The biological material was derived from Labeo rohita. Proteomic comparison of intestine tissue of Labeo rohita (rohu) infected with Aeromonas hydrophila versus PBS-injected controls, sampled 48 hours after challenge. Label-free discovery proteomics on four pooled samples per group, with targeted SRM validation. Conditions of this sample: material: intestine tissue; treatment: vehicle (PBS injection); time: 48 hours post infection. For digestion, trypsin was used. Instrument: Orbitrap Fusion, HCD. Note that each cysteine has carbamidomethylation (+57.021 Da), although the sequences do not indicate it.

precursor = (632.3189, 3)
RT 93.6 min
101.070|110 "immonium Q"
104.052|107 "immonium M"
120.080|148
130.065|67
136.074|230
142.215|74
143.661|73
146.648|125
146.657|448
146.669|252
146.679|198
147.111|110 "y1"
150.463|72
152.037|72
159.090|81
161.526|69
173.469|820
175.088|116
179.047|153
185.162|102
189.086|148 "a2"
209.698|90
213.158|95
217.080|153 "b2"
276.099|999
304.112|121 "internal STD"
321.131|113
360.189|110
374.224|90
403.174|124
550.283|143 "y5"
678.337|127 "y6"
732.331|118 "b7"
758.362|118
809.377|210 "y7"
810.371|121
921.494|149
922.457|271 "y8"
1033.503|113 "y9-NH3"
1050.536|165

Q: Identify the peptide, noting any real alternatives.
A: DTLSTDVIQLMQTSTNK, firm

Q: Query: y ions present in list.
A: y1, y5, y6, y7 and y8.

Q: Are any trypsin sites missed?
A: The peptide contains none.

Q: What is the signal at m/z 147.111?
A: m/z 147.111 corresponds to y1, i.e. the last residue (K), charge 1+.

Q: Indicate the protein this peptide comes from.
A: Unconventional myosin-VIIa (H4Q32_012100, A0ABQ8ML42), residues 532 to 548.